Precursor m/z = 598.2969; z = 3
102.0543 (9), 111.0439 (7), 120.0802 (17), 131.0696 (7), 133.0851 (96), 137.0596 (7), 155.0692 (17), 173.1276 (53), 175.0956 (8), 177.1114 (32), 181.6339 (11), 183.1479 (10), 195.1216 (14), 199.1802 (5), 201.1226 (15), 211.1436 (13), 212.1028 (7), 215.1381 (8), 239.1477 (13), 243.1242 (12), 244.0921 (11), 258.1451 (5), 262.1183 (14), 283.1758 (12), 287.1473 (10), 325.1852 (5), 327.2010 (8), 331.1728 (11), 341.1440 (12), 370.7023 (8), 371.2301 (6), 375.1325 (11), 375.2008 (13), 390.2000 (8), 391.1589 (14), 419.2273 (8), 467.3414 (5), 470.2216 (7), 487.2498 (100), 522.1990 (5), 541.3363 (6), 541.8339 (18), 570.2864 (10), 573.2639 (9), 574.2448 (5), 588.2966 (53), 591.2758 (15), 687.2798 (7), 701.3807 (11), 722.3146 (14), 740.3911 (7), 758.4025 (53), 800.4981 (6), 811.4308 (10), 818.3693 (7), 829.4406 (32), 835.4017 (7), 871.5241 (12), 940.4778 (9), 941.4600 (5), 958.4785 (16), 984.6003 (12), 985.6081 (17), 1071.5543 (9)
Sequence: SLFNEMLEAGLTPNEK
Estimated confidence: 0.99
Elemental formula: C78H125N19O27S
Monoisotopic mass: 1791.8713 Da
Mass error: -1.4 ppm
Bond coverage: 10 of 15
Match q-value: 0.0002
Protein's organism: Arabidopsis thaliana
Measured neutral mass: 1791.869 Da
Order not shown by the fragments: S1-L2, F3-E5, N14-K16
Ion assignments: [(102.0543, "E immonium"), (120.0802, "F immonium"), (173.1276, "a2"), (201.1226, "b2"), (212.1028, "int(PN)"), (215.1381, "int(LT)"), (244.0921, "int(NE)"), (258.1451, "y2-H2O"), (262.1183, "int(FN)"), (341.1440, "int(PNE)"), (370.7023, "y7-H2O 2+"), (375.1325, "int(NEM)"), (375.2008, "int(LFN)"), (390.2000, "y3"), (391.1589, "int(FNE)"), (470.2216, "y4-NH3"), (487.2498, "y4"), (522.1990, "int(FNEM)"), (570.2864, "y5-H2O"), (573.2639, "b5-H2O"), (574.2448, "b5-NH3"), (588.2966, "y5"), (591.2758, "b5"), (701.3807, "y6"), (722.3146, "b6"), (740.3911, "y7-H2O"), (758.4025, "y7"), (811.4308, "y8-H2O"), (818.3693, "b7-NH3"), (829.4406, "y8"), (835.4017, "b7"), (940.4778, "y9-H2O"), (941.4600, "y9-NH3"), (958.4785, "y9")]

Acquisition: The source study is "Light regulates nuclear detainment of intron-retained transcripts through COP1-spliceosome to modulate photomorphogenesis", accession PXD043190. Organism(s): Arabidopsis thaliana. Enzyme used for proteolysis: trypsin. Precursors were fragmented using HCD; instrument: Orbitrap Fusion.